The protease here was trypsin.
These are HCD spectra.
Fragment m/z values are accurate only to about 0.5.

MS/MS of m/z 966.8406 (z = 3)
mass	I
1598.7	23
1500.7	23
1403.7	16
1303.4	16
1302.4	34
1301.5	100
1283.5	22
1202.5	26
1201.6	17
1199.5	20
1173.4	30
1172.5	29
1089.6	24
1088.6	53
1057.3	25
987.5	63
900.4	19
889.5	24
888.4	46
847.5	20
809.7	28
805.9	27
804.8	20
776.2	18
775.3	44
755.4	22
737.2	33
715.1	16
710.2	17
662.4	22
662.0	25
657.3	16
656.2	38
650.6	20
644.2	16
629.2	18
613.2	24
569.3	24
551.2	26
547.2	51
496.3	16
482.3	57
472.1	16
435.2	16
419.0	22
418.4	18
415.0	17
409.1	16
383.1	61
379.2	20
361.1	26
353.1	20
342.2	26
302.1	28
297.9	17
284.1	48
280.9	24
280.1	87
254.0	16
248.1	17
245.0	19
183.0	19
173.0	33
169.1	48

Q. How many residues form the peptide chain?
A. 28 amino acid residues.

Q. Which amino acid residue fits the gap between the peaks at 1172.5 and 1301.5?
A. Measured gap 129.0 versus residue mass 129.0: a match to glutamate (E).

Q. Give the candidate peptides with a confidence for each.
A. PGEVVSSVC[Carbamidomethyl]AADEPVTVLTVILDADLTK [99%]

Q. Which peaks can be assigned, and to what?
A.
ion	m/z
y2	248.1
b3	284.1
y3	361.1
b4	383.1
b5	482.3
y5	547.2
b6-18	551.2
b6	569.3
y6-18	644.2
b7	656.2
b7 M+1	657.3
b8-18	737.2
b8	755.4
y7	775.3
y7 M+1	776.2
y8	888.4
y8 M+1	889.5
y9	987.5
b11	1057.3
y10	1088.6
y10 M+1	1089.6
b12	1172.5
y11	1201.6
b13	1301.5
b13 M+1	1302.4
y14	1500.7
b16	1598.7

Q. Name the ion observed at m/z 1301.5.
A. Peak at m/z 1301.5, assigned b13: the first 13 residues (PGEVVSSVCAADE), charge 1+.